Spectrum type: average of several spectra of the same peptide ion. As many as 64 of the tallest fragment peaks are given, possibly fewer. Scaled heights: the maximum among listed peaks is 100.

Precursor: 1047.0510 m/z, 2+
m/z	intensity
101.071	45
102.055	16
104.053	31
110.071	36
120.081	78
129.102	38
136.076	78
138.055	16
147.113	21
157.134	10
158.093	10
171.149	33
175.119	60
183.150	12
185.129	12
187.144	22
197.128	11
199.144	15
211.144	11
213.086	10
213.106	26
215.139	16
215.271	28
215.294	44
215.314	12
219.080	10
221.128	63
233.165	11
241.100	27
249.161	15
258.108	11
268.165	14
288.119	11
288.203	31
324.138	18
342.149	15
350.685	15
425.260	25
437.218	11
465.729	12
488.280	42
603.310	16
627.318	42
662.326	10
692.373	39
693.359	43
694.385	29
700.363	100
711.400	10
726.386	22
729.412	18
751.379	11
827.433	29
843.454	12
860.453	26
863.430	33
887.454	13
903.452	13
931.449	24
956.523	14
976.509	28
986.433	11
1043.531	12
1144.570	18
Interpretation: VVSKDSLM(ox)LQLYPDAELR
Probability: 99%
Other contenders: nothing close
Mods: oxidation on M8
Chemical formula: C92H153N23O30S
Bonds covered: 9 of 17
Protein's organism: Escherichia coli
Interpreted peaks: 175.12 (y1); 288.20 (y2); 488.28 (y4); 603.31 (y5); 700.36 (y6); 863.43 (y7); 976.51 (y8); 199.14 (b2); 729.41 (b7); 903.45 (b16(2+)); 158.09 (y1-NH3); 268.17 (b3-H2O); 711.40 (b7-H2O); 171.15 (a2); 101.07 (imm(Q)); 102.06 (imm(E)); 104.05 (imm(M)); 136.08 (imm(Y))

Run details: Origin (species): Escherichia coli. Fragmentation used: HCD.